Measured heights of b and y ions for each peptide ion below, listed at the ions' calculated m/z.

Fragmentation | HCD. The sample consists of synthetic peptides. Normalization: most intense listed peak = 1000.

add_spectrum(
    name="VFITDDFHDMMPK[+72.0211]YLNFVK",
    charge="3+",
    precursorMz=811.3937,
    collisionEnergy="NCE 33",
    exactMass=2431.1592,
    peaks=[
    (247.1441, 1000, "b2"),
    (1080.6088, 833, "y8"),
    (147.1128, 305, "y1"),
    (783.4399, 298, "y6"),
    (507.2926, 249, "y4"),
    (1211.6493, 239, "y9"),
    (1093.9999, 234, "b17^2"),
    (540.8080, 213, "y8^2"),
    (246.1812, 210, "y2"),
    (620.3766, 208, "y5"),
    (1457.7167, 180, "y11"),
    (1342.6898, 146, "y10"),
    (797.8915, 137, "y12^2"),
    (1093.5184, 135, "y17^2"),
    (393.2496, 129, "y3"),
    (1221.5245, 128, "b10"),
    (1036.9764, 105, "y16^2"),
    (1090.4840, 95, "b9"),
    (1352.5649, 95, "b11"),
    (197.1284, 93, "y3^2"),
    (983.5560, 76, "y7"),
    (986.4526, 64, "y15^2"),
    (254.1499, 63, "y4^2"),
    (360.2282, 58, "b3"),
    (1594.7756, 54, "y12"),
    (871.4257, 52, "y13^2")
]
)

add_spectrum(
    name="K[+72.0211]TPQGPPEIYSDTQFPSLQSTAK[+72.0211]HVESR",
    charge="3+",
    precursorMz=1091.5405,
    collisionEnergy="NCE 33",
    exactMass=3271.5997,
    peaks=[
    (1511.7812, 1000, "y13"),
    (1086.5538, 510, "y9"),
    (756.3943, 447, "y13^2"),
    (1345.1588, 364, "y23^2"),
    (627.3209, 356, "y5"),
    (1214.6124, 325, "y10"),
    (302.1711, 295, "b2"),
    (262.1510, 264, "y2"),
    (1373.6696, 248, "y24^2"),
    (391.1936, 238, "y3"),
    (898.4741, 208, "y7"),
    (1658.8496, 205, "y14"),
    (175.1190, 192, "y1"),
    (829.9285, 182, "y14^2"),
    (490.2620, 174, "y4"),
    (999.5218, 170, "y8"),
    (827.4370, 169, "y6"),
    (1486.2252, 166, "y26^2"),
    (1486.7061, 159, "b13"),
    (1414.7285, 156, "y12"),
    (1296.6324, 137, "y22^2"),
    (664.3519, 118, "y11^2"),
    (1327.6964, 116, "y11"),
    (1127.0427, 94, "y19^2"),
    (1183.5848, 90, "y20^2"),
    (1183.5994, 90, "b10"),
    (707.8679, 87, "y12^2"),
    (543.7805, 78, "y9^2"),
    (1020.5360, 74, "b9")
]
)

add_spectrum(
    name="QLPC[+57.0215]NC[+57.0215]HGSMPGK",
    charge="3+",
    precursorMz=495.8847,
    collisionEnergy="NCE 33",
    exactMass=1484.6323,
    peaks=[
    (301.1870, 1000, "y3"),
    (622.7521, 646, "y11^2"),
    (574.2257, 263, "y10^2"),
    (576.2810, 237, "y6"),
    (204.1343, 234, "y2"),
    (147.1128, 216, "y1"),
    (987.4135, 136, "y9"),
    (713.3399, 125, "y7"),
    (242.1499, 94, "b2"),
    (432.2275, 92, "y4"),
    (494.2104, 78, "y9^2"),
    (1147.4441, 75, "y10"),
    (873.3705, 48, "y8"),
    (357.1736, 39, "y7^2"),
    (519.2595, 37, "y5"),
    (437.1889, 30, "y8^2")
]
)

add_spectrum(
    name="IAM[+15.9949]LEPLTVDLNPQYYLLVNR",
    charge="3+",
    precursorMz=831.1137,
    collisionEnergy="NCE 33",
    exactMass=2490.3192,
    peaks=[
    (1165.6365, 1000, "y9"),
    (940.5251, 504, "y7"),
    (777.4617, 329, "y6"),
    (388.2303, 280, "y3"),
    (332.1638, 273, "b3"),
    (583.3218, 261, "y9^2"),
    (574.2905, 242, "b5"),
    (175.1190, 180, "y1"),
    (501.3144, 178, "y4"),
    (1279.6793, 163, "y10"),
    (1068.5836, 144, "y8"),
    (614.3984, 127, "y5"),
    (289.1619, 104, "y2"),
    (445.2479, 81, "b4"),
    (185.1284, 78, "b2"),
    (784.4274, 66, "b7"),
    (1099.5704, 58, "b10"),
    (389.2345, 52, "y6^2"),
    (885.4750, 50, "b8"),
    (1507.7904, 43, "y12"),
    (1392.7634, 43, "y11"),
    (984.5435, 35, "b9"),
    (671.3433, 32, "b6"),
    (640.3433, 31, "y10^2"),
    (1606.8588, 29, "y13"),
    (1326.6974, 28, "b12")
]
)

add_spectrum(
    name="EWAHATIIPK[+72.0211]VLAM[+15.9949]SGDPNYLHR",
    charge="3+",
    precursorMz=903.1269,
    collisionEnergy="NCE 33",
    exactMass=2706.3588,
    peaks=[
    (799.4210, 1000, "y6"),
    (922.4781, 747, "b8"),
    (1058.5013, 368, "y9"),
    (175.1190, 271, "y1"),
    (809.3940, 244, "b7"),
    (971.4694, 162, "y8"),
    (312.1779, 153, "y2"),
    (1276.5739, 144, "y11"),
    (1205.5367, 143, "y10"),
    (595.2623, 141, "b5"),
    (696.3100, 140, "b6"),
    (1219.6470, 121, "b10"),
    (400.2141, 113, "y6^2"),
    (659.8613, 109, "b11^2"),
    (1389.6580, 106, "y12"),
    (425.2619, 89, "y3"),
    (893.4512, 79, "y15^2"),
    (610.3271, 76, "b10^2"),
    (1318.7155, 75, "b11"),
    (1488.7263, 74, "y13"),
    (486.2383, 73, "y8^2"),
    (524.2252, 61, "b4"),
    (1198.6014, 61, "b21^2"),
    (588.3253, 48, "y4")
]
)

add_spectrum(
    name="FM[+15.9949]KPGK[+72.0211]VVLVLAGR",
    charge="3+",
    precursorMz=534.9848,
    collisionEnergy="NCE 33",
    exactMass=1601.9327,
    peaks=[
    (628.4141, 1000, "y6"),
    (515.3300, 894, "y5"),
    (416.2616, 661, "y4"),
    (727.4825, 467, "y7"),
    (303.1775, 259, "y3"),
    (438.7360, 249, "b7^2"),
    (876.4648, 205, "b7"),
    (389.2018, 190, "b6^2"),
    (654.9218, 142, "y12^2"),
    (826.5509, 133, "y8"),
    (777.3964, 125, "b6"),
    (295.1111, 122, "b2"),
    (175.1190, 117, "y1"),
    (488.2702, 82, "b8^2"),
    (975.5332, 81, "b8"),
    (1180.7412, 80, "y11"),
    (232.1404, 68, "y2"),
    (590.8743, 45, "y11^2"),
    (1088.6173, 37, "b9"),
    (423.2061, 37, "b3"),
    (1083.6885, 28, "y10"),
    (544.8123, 27, "b9^2"),
    (258.1686, 12, "y5^2"),
    (1187.6857, 9, "b10"),
    (577.2803, 8, "b5"),
    (208.6344, 7, "y4^2")
]
)

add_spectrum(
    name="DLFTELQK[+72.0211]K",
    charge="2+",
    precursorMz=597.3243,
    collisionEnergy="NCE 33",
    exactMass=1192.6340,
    peaks=[
    (818.4618, 1000, "y6"),
    (229.1183, 671, "b2"),
    (347.2289, 580, "y2"),
    (965.5302, 580, "y7"),
    (717.4141, 548, "y5"),
    (588.3715, 502, "y4"),
    (475.2875, 228, "y3"),
    (147.1128, 146, "y1"),
    (376.1867, 100, "b3"),
    (483.2687, 37, "y7^2"),
    (477.2344, 33, "b4"),
    (409.7345, 28, "y6^2"),
    (606.2770, 16, "b5"),
    (719.3610, 8, "b6")
]
)